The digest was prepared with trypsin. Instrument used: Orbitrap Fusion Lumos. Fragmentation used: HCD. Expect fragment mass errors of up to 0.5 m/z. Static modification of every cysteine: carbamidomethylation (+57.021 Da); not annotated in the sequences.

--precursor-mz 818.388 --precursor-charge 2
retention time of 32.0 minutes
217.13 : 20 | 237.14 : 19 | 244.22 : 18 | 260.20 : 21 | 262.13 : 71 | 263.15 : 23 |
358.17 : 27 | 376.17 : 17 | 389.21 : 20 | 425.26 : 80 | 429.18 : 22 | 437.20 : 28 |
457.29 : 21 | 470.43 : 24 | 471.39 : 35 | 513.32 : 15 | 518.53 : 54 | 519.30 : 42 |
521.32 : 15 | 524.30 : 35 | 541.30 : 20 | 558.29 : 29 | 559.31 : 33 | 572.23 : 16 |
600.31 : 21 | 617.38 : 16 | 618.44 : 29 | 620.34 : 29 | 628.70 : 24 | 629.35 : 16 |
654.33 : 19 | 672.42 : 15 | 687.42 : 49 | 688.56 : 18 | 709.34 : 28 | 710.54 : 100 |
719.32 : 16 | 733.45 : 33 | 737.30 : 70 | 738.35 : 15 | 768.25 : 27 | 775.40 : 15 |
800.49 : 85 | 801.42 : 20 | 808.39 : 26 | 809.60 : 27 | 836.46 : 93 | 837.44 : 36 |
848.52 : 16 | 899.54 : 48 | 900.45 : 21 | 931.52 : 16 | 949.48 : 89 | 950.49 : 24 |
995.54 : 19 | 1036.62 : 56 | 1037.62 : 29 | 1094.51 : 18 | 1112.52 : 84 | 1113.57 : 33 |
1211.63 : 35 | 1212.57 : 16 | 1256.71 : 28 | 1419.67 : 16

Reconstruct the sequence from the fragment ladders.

Precursor at m/z 818.388 and 2+, hence neutral mass 1634.761 Da.

y series from the C-terminal end, starting value H2O + H+ (19.018):
y2 262.13: +243.11 = tentatively D + K/Q, or E + N, or G + W, or R + S, order unknown
y3 425.26: +163.13 = Y
y4 524.30: +99.04 = V
y5 687.42: +163.12 = Y
y6 800.49: +113.07 = L/I
y7 899.54: +99.05 = V
y8 1036.62: +137.08 = H
y10 1256.71: +220.09 = tentatively G + Y, order unknown
y11 1419.67: +162.96 = Y
How far from the last y ion to MH+? 216.10 = tentatively D + T, or E + S, order unknown

b series from the N-terminal end, starting value H+ (1.007):
b2 217.13: +216.12 = tentatively D + T, or E + S, order unknown
b4 437.20: +220.07 = tentatively G + Y, order unknown
b5 600.31: +163.11 = Y
b6 737.30: +136.99 = H
b7 836.46: +99.16 = V
b8 949.48: +113.02 = L/I
b9 1112.52: +163.04 = Y
b10 1211.63: +99.11 = V
Beyond the last b ion, up to the whole peptide (MH+, less water): 406.13 = a stretch that the mass alone does not identify

Between the cleavages of b 437.20 and y 1256.71, by the precursor mass: 57.13 = G

Together the steps give <216.12>YGYHVLYVY<243.11>, with each open stretch written as its mass. Each L may be isoleucine.

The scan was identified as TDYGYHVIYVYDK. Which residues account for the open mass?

TD weighs 216.075, for the gap of 216.12.
DK weighs 243.122, for the gap of 243.11.
Peptide mass: 1634.762 Da (calculated).

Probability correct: 0.99
Assignments: {"262.13": "y2", "425.26": "y3", "524.30": "y4", "687.42": "y5", "800.49": "y6", "899.54": "y7", "1036.62": "y8", "1256.71": "y10", "1419.67": "y11", "710.54": "y11(2+)", "217.13": "b2", "437.20": "b4", "600.31": "b5", "737.30": "b6", "836.46": "b7", "949.48": "b8", "1112.52": "b9", "1211.63": "b10", "244.22": "y2-H2O", "719.32": "b6-H2O", "931.52": "b8-H2O", "1094.51": "b9-H2O", "572.23": "a5", "709.34": "a6", "808.39": "a7", "809.60": "precursor-H2O(2+)", "688.56": "y5+i", "738.35": "b6+i", "801.42": "y6+i", "837.44": "b7+i", "900.45": "y7+i", "950.49": "b8+i", "1037.62": "y8+i", "1113.57": "b9+i", "1212.57": "b10+i"}